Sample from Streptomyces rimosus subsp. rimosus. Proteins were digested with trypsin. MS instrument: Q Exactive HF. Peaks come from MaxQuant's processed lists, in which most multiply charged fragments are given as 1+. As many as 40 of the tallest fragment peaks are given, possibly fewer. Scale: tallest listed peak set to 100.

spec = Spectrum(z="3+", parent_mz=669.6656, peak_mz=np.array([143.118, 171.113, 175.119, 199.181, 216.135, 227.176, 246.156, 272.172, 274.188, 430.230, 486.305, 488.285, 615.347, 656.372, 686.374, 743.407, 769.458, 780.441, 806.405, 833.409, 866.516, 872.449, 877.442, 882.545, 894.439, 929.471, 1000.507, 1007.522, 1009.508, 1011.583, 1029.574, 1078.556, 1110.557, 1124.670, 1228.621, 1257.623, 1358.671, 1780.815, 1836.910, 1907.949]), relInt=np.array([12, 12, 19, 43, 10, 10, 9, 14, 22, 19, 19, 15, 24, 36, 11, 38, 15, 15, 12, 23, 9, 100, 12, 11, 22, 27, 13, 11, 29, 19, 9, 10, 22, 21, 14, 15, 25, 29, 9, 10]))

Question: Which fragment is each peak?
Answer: y1 at 175.119, y4 at 488.285, y8 at 872.449, y9 at 1009.508, y10 at 1110.557, y11 at 1257.623, y12 at 1358.671, y16 at 1780.815, b2 at 227.176, a2 at 199.181

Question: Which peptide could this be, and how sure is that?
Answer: LLDSGYTFTHPTADEAIR
Confidence: almost certain
Could also be: none in contention

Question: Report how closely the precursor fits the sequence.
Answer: With a calculated m/z of 669.6654, the error comes to +0.2 ppm.